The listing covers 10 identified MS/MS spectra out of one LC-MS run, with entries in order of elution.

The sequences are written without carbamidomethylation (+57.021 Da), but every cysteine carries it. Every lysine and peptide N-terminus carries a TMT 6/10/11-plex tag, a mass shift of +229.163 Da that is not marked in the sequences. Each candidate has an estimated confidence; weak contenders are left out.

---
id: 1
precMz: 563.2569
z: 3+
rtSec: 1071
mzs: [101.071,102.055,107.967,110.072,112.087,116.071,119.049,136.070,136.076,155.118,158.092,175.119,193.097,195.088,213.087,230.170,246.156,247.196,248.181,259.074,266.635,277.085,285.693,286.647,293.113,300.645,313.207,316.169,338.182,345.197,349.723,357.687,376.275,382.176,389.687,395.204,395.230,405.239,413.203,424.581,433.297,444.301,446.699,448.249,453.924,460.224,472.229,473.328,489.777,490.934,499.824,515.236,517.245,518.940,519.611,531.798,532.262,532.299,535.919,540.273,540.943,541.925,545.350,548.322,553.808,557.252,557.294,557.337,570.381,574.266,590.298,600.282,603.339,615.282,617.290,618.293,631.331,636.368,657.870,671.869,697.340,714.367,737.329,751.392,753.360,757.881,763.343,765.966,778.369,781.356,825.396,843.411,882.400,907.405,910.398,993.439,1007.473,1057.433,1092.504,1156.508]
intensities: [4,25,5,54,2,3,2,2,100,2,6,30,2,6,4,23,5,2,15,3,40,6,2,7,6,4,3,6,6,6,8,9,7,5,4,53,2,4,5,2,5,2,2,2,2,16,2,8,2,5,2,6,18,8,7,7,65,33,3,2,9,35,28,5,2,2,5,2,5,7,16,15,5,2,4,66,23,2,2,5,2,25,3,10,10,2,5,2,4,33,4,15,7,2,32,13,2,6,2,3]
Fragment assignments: 175.119 y1 +R, 338.182 y2 +Y, 395.204 y3 +G, 532.262 y4 +H, 266.635 y4++, 631.331 y5 +V, 316.169 y5++, 778.369 y6 +M(ox), 389.687 y6++, 907.405 y7 +E, 345.197 b1 +D, 460.224 b2 +D, 517.245 b3 +G, 618.293 b4 +T, 781.356 b5 +Y, 910.398 b6 +E, 1057.433 b7 +M(ox), 1156.508 b8 +V, 158.092 y1-NH3, 515.236 y4-NH3, 714.367 y6-CH4SO, 357.687 y6-CH4SO++, 843.411 y7-CH4SO, 600.282 b4-H2O, 763.343 b5-H2O, 993.439 b7-CH4SO, 1092.504 b8-CH4SO, 590.298 a4, 753.360 a5, 882.400 a6, 541.925 prec-CH4SO+++, 557.252 prec-H2O+++, 195.088 int HG, 259.074 int EM(ox)-H2O, 277.085 int EM(ox), 293.113 int YE, 102.055 imm. E, 110.072 imm. H, 112.087 imm. R-NH3, 136.076 imm. Y, 230.170 intact tag
Suggested sequence: DDGTYEM(ox)VHGYR (0.99)

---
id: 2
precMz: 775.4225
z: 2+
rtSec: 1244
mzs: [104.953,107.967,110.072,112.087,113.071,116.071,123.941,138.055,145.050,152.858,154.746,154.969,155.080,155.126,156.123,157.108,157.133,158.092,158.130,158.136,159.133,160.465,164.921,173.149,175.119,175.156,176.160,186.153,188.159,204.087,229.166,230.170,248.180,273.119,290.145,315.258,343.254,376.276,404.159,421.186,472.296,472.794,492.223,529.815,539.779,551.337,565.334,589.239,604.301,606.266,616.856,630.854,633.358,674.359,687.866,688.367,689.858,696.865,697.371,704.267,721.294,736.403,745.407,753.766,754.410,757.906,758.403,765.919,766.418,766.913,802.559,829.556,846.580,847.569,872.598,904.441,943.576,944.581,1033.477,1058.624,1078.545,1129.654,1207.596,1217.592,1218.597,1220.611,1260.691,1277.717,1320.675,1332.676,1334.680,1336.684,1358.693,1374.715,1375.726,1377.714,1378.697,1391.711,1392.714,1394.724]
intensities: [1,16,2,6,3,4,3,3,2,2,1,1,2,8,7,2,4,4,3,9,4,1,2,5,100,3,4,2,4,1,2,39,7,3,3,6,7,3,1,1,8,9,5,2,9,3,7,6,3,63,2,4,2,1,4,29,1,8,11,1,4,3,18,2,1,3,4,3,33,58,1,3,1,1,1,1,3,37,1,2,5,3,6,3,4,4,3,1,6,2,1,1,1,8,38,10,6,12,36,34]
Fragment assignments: 175.119 y1 +R, 290.145 y2 +D, 421.186 y3 +M, 492.223 y4 +A, 606.266 y5 +N, 721.294 y6 +D, 1078.545 y7 +K, 539.779 y7++, 1207.596 y8 +E, 604.301 y8++, 343.254 b1 +L, 472.296 b2 +E, 829.556 b3 +K, 944.581 b4 +D, 472.794 b4++, 1058.624 b5 +N, 529.815 b5++, 1129.654 b6 +A, 565.334 b6++, 1260.691 b7 +M, 630.854 b7++, 1375.726 b8 +D, 688.367 b8++, 157.108 y1-H2O, 158.092 y1-NH3, 273.119 y2-NH3, 404.159 y3-NH3, 589.239 y5-NH3, 704.267 y6-NH3, 1358.693 b8-NH3, 315.258 a1, 766.418 prec-H2O++, 766.913 prec-NH3++, 112.087 imm. R-NH3, 230.170 intact tag
Suggested sequence: LEKDNAMDR (0.99)

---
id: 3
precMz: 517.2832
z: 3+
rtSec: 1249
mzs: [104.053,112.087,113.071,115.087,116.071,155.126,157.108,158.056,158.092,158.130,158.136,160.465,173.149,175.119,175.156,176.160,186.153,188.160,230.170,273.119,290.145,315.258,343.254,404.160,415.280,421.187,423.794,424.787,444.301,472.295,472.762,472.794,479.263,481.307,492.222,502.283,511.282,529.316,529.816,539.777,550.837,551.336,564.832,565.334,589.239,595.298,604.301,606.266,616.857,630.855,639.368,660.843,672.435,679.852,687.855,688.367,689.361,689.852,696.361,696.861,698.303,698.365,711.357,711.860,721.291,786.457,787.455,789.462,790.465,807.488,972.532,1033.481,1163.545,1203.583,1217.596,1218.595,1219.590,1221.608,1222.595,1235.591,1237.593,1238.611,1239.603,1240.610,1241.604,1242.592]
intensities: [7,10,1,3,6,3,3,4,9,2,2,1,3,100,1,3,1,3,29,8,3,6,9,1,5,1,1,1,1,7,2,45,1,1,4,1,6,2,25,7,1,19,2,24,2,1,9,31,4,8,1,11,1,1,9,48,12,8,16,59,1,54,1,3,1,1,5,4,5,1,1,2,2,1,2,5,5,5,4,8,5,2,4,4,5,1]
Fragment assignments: 175.119 y1 +R, 290.145 y2 +D, 421.187 y3 +M, 492.222 y4 +A, 606.266 y5 +N, 721.291 y6 +D, 539.777 y7++ +K, 604.301 y8++ +E, 343.254 b1 +L, 472.295 b2 +E, 415.280 b3++ +K, 472.794 b4++ +D, 529.816 b5++ +N, 565.334 b6++ +A, 630.855 b7++ +M, 688.367 b8++ +D, 157.108 y1-H2O, 158.092 y1-NH3, 273.119 y2-NH3, 404.160 y3-NH3, 589.239 y5-NH3, 595.298 y8-H2O++, 679.852 b8-NH3++, 315.258 a1, 444.301 a2, 511.282 prec-H2O+++, 104.053 imm. M, 112.087 imm. R-NH3, 230.170 intact tag
Suggested sequence: LEKDNAMDR (0.99)

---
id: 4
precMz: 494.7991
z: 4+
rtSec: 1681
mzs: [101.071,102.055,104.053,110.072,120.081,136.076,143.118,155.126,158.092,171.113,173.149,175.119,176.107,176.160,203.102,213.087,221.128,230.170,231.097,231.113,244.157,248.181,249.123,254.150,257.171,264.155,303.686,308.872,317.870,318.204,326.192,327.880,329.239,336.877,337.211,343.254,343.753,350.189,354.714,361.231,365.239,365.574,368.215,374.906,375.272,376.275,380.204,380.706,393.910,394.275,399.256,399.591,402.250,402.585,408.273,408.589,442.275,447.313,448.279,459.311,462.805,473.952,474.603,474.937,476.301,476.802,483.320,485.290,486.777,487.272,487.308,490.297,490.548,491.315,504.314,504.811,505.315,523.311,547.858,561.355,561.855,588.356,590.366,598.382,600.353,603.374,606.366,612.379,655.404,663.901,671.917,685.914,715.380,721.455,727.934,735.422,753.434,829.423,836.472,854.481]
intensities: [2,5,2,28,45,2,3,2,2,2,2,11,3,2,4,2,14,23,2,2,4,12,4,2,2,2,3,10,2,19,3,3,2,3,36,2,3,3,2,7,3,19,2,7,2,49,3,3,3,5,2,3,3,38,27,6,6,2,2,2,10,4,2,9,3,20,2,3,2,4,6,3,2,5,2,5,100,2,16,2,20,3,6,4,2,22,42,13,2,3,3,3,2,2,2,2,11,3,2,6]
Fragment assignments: 376.275 y1 +K, 505.315 y2 +E, 606.366 y3 +T, 303.686 y3++, 753.434 y4 +F, 854.481 y5 +T, 329.239 b1 +V, 343.753 b2++ +K, 408.273 b3++ +E, 476.802 b4++ +H, 318.204 b4+++, 337.211 b5+++ +G, 561.855 b6++ +L, 374.906 b6+++, 612.379 b7++ +T, 408.589 b7+++, 685.914 b8++ +F, 487.308 y2-H2O, 244.157 y2-H2O++, 588.356 y3-H2O, 735.422 y4-H2O, 368.215 y4-H2O++, 836.472 y5-H2O, 603.374 b7-H2O++, 490.297 prec-H2O++++, 490.548 prec-NH3++++, 143.118 int GL-CO, 171.113 int GL, 203.102 int TE-CO, 213.087 int TE-H2O, 221.128 int TF-CO, 231.097 int TE, 231.113 int TF-H2O, 249.123 int TF, 102.055 imm. E, 110.072 imm. H, 120.081 imm. F, 230.170 intact tag
Suggested sequence: VKEHGLTFTEK (0.99)

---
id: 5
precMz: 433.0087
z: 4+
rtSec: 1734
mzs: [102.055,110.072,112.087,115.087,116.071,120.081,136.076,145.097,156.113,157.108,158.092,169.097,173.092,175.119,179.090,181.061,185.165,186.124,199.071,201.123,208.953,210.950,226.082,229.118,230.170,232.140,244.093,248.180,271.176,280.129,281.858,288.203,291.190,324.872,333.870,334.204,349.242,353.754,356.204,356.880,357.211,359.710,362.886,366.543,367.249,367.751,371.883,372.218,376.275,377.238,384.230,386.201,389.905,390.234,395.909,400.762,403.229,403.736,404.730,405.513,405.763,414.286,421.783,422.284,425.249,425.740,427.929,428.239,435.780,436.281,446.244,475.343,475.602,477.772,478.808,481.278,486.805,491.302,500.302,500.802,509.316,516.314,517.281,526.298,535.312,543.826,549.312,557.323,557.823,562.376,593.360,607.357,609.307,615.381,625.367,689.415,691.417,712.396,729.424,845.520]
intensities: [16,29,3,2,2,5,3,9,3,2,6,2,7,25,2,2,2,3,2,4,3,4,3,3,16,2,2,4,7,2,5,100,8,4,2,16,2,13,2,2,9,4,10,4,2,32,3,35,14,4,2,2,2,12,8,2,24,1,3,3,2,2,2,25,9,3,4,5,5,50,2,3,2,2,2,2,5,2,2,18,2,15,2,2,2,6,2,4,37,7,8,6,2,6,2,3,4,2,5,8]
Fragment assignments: 175.119 y1 +R, 288.203 y2 +I, 403.229 y3 +D, 516.314 y4 +I, 615.381 y5 +V, 729.424 y6 +N, 377.238 b1 +F, 367.751 b2++ +K, 436.281 b3++ +H, 291.190 b3+++, 500.802 b4++ +E, 334.204 b4+++, 557.823 b5++ +N, 372.218 b5+++, 607.357 b6++ +V, 481.278 b8+++ +ID, 157.108 y1-H2O, 158.092 y1-NH3, 271.176 y2-NH3, 386.201 y3-NH3, 712.396 y6-NH3, 549.312 b5-NH3++, 349.242 a1, 201.123 int ID-CO, 226.082 int EN-H2O, 229.118 int ID, 244.093 int EN, 102.055 imm. E, 110.072 imm. H, 112.087 imm. R-NH3, 120.081 imm. F, 230.170 intact tag
Suggested sequence: FKHENVIDIR (0.99)

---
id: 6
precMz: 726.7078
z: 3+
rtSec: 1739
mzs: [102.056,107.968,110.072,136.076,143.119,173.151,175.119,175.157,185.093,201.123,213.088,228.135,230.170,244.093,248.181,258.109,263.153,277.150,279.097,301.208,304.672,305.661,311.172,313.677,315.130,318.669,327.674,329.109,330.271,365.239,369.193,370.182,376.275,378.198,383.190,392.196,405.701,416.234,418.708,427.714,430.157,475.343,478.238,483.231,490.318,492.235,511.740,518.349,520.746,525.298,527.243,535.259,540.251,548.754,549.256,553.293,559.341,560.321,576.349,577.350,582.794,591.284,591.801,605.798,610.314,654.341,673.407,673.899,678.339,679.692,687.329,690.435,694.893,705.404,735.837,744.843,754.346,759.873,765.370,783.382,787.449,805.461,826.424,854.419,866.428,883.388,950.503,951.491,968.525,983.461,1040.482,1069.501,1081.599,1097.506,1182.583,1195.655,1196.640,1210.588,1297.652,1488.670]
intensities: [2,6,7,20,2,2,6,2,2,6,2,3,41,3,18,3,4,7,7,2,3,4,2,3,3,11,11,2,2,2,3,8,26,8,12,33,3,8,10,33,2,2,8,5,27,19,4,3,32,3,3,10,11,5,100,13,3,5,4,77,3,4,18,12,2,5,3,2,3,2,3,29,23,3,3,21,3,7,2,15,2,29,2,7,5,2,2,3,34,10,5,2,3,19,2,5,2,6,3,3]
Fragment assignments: 376.275 y1 +K, 490.318 y2 +N, 577.350 y3 +S, 690.435 y4 +I, 805.461 y5 +D, 968.525 y6 +Y, 1081.599 y7 +I, 1195.655 y9 +GG, 416.234 b2 +GE, 553.293 b3 +H, 277.150 b3++, 654.341 b4 +T, 327.674 b4++, 783.382 b5 +E, 392.196 b5++, 854.419 b6 +A, 427.714 b6++, 983.461 b7 +E, 492.235 b7++, 1040.482 b8 +G, 520.746 b8++, 1097.506 b9 +G, 549.256 b9++, 1210.588 b10 +I, 605.798 b10++, 687.329 b11++ +Y, 1488.670 b12 +D, 744.843 b12++, 559.341 y3-H2O, 560.321 y3-NH3, 673.407 y4-NH3, 787.449 y5-H2O, 951.491 y6-NH3, 318.669 b4-H2O++, 765.370 b5-H2O, 383.190 b5-H2O++, 418.708 b6-H2O++, 483.231 b7-H2O++, 511.740 b8-H2O++, 540.251 b9-H2O++, 735.837 b12-H2O++, 525.298 a3, 826.424 a6, 201.123 int IS, 228.135 int GGI, 244.093 int EGG, 258.109 int AEG, 279.097 int YD, 315.130 int AEGG, 102.056 imm. E, 110.072 imm. H, 136.076 imm. Y, 230.170 intact tag
Suggested sequence: GEHTEAEGGIYDISNK (0.99)

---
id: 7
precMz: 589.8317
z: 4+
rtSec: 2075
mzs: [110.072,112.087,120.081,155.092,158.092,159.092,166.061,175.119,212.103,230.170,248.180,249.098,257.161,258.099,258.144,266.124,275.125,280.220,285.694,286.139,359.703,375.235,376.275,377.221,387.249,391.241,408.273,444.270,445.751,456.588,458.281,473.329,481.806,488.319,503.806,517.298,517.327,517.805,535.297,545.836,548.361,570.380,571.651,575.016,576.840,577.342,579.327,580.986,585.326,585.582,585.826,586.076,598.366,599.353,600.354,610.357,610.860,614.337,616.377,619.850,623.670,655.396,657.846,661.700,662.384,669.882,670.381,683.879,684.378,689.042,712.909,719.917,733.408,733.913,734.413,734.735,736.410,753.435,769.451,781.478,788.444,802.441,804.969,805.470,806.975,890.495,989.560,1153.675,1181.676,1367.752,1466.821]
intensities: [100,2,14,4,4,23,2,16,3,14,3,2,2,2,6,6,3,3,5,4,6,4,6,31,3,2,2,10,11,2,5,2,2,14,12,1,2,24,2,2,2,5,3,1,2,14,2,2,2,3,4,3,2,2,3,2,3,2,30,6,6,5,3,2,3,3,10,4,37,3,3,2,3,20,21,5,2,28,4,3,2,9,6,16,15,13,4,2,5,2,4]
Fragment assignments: 175.119 y1 +R, 375.235 y3 +TV, 488.319 y4 +L, 616.377 y5 +Q, 753.435 y6 +H, 377.221 y6++, 890.495 y7 +H, 445.751 y7++, 989.560 y8 +V, 387.249 b3++ +KGE, 444.270 b4++ +N, 517.805 b5++ +F, 1181.676 b6 +F, 1367.752 b7 +W, 684.378 b7++, 1466.821 b8 +V, 733.913 b8++, 802.441 b9++ +H, 535.297 b9+++, 580.986 b10+++ +H, 623.670 b11+++ +Q, 158.092 y1-NH3, 257.161 y2-NH3, 598.366 y5-H2O, 599.353 y5-NH3, 736.410 y6-NH3, 1153.675 a6, 585.326 prec-H2O++++, 266.124 int HQ, 275.125 int HH, 110.072 imm. H, 112.087 imm. R-NH3, 120.081 imm. F, 159.092 imm. W, 230.170 intact tag, 585.582 prec-H2O++++ iso1, 734.413 b8++ iso1
Suggested sequence: KGENFFWVHHQLTVR (0.99)

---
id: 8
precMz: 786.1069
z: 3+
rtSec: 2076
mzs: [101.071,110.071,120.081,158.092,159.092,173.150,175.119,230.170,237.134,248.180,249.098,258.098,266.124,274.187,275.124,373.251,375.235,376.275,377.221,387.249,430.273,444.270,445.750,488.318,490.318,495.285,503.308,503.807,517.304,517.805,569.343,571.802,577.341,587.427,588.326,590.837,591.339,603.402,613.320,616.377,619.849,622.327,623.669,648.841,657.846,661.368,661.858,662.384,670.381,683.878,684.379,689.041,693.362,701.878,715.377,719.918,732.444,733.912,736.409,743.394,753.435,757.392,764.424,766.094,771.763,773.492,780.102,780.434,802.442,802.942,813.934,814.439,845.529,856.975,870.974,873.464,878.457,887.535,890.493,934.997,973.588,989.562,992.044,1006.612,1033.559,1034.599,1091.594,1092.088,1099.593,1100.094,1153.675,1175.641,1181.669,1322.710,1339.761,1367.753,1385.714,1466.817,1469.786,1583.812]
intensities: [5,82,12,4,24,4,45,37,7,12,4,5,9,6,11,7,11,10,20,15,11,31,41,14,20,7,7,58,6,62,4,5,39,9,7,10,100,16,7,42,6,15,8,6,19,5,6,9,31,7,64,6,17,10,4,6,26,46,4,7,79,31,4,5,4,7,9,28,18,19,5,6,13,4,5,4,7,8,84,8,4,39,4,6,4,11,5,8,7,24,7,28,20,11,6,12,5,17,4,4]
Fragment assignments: 175.119 y1 +R, 274.187 y2 +V, 375.235 y3 +T, 488.318 y4 +L, 616.377 y5 +Q, 753.435 y6 +H, 377.221 y6++, 890.493 y7 +H, 445.750 y7++, 989.562 y8 +V, 495.285 y8++, 1175.641 y9 +W, 588.326 y9++, 1322.710 y10 +F, 661.858 y10++, 1469.786 y11 +F, 1583.812 y12 +N, 587.427 b1 +K, 773.492 b3 +GE, 387.249 b3++, 887.535 b4 +N, 444.270 b4++, 1034.599 b5 +F, 517.805 b5++, 1181.669 b6 +F, 591.339 b6++, 1367.753 b7 +W, 684.379 b7++, 1466.817 b8 +V, 733.912 b8++, 802.442 b9++ +H, 870.974 b10++ +H, 934.997 b11++ +Q, 1091.594 b14++ +LTV, 158.092 y1-NH3, 736.409 y6-NH3, 873.464 y7-NH3, 1033.559 b13-NH3++, 1006.612 a5, 1153.675 a6, 1339.761 a7, 780.102 prec-H2O+++, 780.434 prec-NH3+++, 237.134 int VH, 266.124 int HQ, 275.124 int HH, 101.071 imm. Q, 110.071 imm. H, 120.081 imm. F, 159.092 imm. W, 230.170 intact tag, 802.942 b9++ iso1, 1092.088 b14++ iso1
Suggested sequence: KGENFFWVHHQLTVR (0.99)

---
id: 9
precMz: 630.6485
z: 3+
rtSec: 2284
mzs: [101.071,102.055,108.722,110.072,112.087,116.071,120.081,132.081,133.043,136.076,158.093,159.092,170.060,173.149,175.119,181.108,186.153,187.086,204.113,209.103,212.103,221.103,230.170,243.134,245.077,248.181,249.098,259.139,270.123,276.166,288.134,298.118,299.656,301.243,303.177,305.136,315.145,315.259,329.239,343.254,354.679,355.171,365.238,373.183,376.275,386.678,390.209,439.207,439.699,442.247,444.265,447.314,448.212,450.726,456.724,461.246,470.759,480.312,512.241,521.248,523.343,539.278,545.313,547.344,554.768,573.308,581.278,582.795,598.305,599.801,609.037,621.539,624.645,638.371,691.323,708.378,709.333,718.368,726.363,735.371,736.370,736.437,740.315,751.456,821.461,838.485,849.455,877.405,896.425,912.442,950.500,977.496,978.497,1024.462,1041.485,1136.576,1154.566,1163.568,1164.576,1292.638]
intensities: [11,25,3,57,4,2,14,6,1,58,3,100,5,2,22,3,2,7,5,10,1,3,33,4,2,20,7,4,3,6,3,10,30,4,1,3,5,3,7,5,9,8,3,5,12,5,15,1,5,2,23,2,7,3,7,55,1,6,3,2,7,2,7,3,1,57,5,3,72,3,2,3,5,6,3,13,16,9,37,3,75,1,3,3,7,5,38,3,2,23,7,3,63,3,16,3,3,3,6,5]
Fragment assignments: 175.119 y1 +R, 276.166 y2 +T, 390.209 y3 +N, 461.246 y4 +A, 598.305 y5 +H, 299.656 y5++, 726.363 y6 +Q, 912.442 y7 +W, 456.724 y7++, 1041.485 y8 +E, 521.248 y8++, 1154.566 y9 +L, 329.239 b1 +V, 444.265 b2 +D, 573.308 b3 +E, 736.370 b4 +Y, 849.455 b5 +L, 978.497 b6 +E, 1164.576 b7 +W, 1292.638 b8 +Q, 158.093 y1-NH3, 259.139 y2-NH3, 373.183 y3-NH3, 581.278 y5-NH3, 709.333 y6-NH3, 354.679 y6-H2O++, 355.171 y6-NH3++, 448.212 y7-NH3++, 1024.462 y8-NH3, 512.241 y8-H2O++, 301.243 a1, 545.313 a3, 708.378 a4, 821.461 a5, 950.500 a6, 1136.576 a7, 624.645 prec-H2O+++, 181.108 int HA-CO, 209.103 int HA, 243.134 int LE, 245.077 int DE, 315.145 int WQ, 101.071 imm. Q, 102.055 imm. E, 110.072 imm. H, 112.087 imm. R-NH3, 136.076 imm. Y, 159.092 imm. W, 230.170 intact tag
Suggested sequence: VDEYLEWQHANTR (0.99)

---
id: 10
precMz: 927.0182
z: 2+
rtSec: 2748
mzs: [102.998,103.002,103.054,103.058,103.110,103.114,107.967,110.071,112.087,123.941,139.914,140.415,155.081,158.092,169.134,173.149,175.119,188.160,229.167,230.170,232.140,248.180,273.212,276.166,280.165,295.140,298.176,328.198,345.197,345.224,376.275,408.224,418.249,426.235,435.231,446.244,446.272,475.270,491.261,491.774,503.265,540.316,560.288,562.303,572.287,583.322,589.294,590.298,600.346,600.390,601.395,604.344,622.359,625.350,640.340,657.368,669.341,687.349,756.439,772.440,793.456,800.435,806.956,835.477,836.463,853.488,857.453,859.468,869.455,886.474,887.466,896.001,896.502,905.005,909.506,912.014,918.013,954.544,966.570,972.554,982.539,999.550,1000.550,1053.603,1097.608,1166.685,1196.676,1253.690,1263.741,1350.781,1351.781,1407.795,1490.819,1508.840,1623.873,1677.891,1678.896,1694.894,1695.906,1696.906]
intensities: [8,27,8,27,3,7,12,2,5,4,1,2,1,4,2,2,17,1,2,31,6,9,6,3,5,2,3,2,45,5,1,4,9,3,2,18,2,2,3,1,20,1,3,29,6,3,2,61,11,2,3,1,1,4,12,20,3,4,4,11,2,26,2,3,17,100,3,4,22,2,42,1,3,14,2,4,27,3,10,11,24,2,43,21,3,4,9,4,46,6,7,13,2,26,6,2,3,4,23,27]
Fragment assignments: 175.119 y1 +R, 232.140 y2 +G, 345.224 y3 +L, 446.272 y4 +T, 600.346 y6 +PG, 657.368 y7 +G, 756.439 y8 +V, 853.488 y9 +P, 966.570 y10 +I, 1053.603 y11 +S, 1166.685 y12 +I, 1263.741 y13 +P, 1350.781 y14 +S, 345.197 b1 +D, 446.244 b2 +T, 503.265 b3 +G, 590.298 b4 +S, 687.349 b5 +P, 800.435 b6 +I, 887.466 b7 +S, 1000.550 b8 +I, 1097.608 b9 +P, 1196.676 b10 +V, 1253.690 b11 +G, 158.092 y1-NH3, 328.198 y3-NH3, 583.322 y6-NH3, 640.340 y7-NH3, 835.477 y9-H2O, 836.463 y9-NH3, 572.287 b4-H2O, 669.341 b5-H2O, 869.455 b7-H2O, 982.539 b8-H2O, 418.249 a2, 475.270 a3, 562.303 a4, 772.440 a6, 859.468 a7, 972.554 a8, 918.013 prec-H2O++, 155.081 int GP, 280.165 int SPI-H2O, 298.176 int SPI, 408.224 int PVGPG, 426.235 int PGTLG, 112.087 imm. R-NH3, 230.170 intact tag, 1351.781 y14 iso1
Suggested sequence: DTGSPISIPVGPGTLGR (0.99)

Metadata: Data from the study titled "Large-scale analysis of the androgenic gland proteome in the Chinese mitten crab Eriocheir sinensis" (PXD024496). The sample under study is from Eriocheir sinensis. Sample details: material: androgenic gland. Cleavage enzyme: trypsin. Spectra from Q Exactive HF, fragmentation method HCD.